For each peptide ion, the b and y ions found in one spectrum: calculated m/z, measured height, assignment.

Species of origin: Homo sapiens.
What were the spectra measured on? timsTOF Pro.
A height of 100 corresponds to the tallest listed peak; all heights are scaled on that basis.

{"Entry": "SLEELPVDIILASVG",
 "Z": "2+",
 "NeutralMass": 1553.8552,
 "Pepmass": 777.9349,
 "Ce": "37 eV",
 "mzs": [330.166,459.209,572.293,768.414,883.441,983.577,996.525,1109.609],
 "intensities": [100,56,49,52,37,33,44,74],
 "annotation": ["b3","b4","b5","b7","b8","y10","b9","b10"]}

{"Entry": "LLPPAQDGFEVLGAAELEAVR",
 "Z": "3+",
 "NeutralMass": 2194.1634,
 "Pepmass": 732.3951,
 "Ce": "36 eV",
 "mzs": [421.281,458.248,514.790,587.351,620.377,716.394,735.404,787.431,858.468,915.489,985.005,1028.573,1068.536],
 "intensities": [49,100,14,40,60,40,50,55,36,33,52,71,32],
 "annotation": ["b4","y9^2","y10^2","y5","b6","y6","b7","y7","y8","y9","y19^2","y10","b10"]}

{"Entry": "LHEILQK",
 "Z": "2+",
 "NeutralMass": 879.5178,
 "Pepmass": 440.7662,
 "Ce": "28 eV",
 "mzs": [251.150,380.193,388.255,493.277,501.340,606.361,630.382,767.441],
 "intensities": [81,100,59,20,90,58,54,71],
 "annotation": ["b2","b3","y3","b4","y4","b5","y5","y6"]}

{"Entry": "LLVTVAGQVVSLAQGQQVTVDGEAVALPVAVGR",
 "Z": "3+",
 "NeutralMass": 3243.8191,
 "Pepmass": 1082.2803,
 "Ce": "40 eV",
 "mzs": [402.246,597.397,598.367,711.451,782.477,782.488,881.545,933.508,952.594,997.537,1133.114,1251.767,1253.685,1379.826,1453.801],
 "intensities": [59,59,100,46,79,15,22,72,58,56,58,48,11,40,26],
 "annotation": ["y4","b6","y6","y7","b8","y8","b9","y19^2","y10","y20^2","y23^2","b13","y13","b14","y15"]}

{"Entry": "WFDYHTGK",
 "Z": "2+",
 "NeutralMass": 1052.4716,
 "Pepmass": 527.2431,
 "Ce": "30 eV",
 "mzs": [204.134,305.182,334.155,442.241,449.182,605.304,720.331,749.304,850.352,867.400,907.373],
 "intensities": [16,21,19,32,12,68,100,10,14,71,18],
 "annotation": ["y2","y3","b2","y4","b3","y5","y6","b5","b6","y7","b7"]}

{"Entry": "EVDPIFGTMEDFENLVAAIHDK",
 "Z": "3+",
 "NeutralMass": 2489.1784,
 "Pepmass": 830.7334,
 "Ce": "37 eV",
 "mzs": [399.199,433.758,441.198,512.283,554.282,583.320,628.835,654.357,686.349,701.350,750.870,753.425,758.372,816.390,859.420,866.509,895.425,968.959,980.552,990.460,1074.027,1109.595,1131.541,1234.530,1371.690,1381.598,1500.733,1631.773],
 "intensities": [81,52,62,68,48,54,70,33,81,42,67,59,41,79,43,41,53,31,57,50,88,30,48,12,100,55,21,39],
 "annotation": ["y3","y8^2","b4","y4","b5","y5","y11^2","y6","y12^2","b6","y13^2","y7","b7","y14^2","b8","y8","y16^2","y17^2","y9","b9","y19^2","y10","y20^2","b11","y12","b12","y13","y14"]}

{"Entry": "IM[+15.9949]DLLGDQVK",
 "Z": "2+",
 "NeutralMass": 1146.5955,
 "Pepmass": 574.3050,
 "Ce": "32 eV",
 "mzs": [261.127,374.240,376.154,489.238,489.267,546.288,602.322,659.372,772.456,774.370,887.483,1001.497,1034.519],
 "intensities": [17,20,46,14,25,100,15,26,42,19,100,25,27],
 "annotation": ["b2","y3","b3","b4","y4","y5","b5","y6","y7","b7","y8","b9","y9"]}

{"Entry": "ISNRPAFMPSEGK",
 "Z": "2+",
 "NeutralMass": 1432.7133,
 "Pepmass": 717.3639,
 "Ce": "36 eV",
 "mzs": [201.123,204.134,315.166,333.177,420.209,471.267,517.262,639.357,648.302,786.426,795.371,917.466,963.460,1101.551,1230.594,1287.615],
 "intensities": [64,77,62,26,39,62,65,6,100,48,81,87,42,31,59,62],
 "annotation": ["b2","y2","b3","y3","y4","b4","y5","b6","y6","b7","y7","b8","y9","b10","b11","b12"]}

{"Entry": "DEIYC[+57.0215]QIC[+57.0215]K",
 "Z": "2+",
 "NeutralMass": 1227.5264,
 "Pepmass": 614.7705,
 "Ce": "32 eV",
 "mzs": [307.143,358.161,521.224,548.286,708.317,871.380,922.398,984.464],
 "intensities": [100,43,51,47,79,26,35,37],
 "annotation": ["y2","b3","b4","y4","y5","y6","b7","y7"]}

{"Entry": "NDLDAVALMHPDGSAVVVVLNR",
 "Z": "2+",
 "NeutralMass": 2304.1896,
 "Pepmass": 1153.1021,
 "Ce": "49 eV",
 "mzs": [529.225,600.383,699.331,812.415,943.455,1013.610,1080.514,1677.911],
 "intensities": [92,67,74,100,60,29,74,36],
 "annotation": ["b5","y5","b7","b8","b9","y10","b10","y16"]}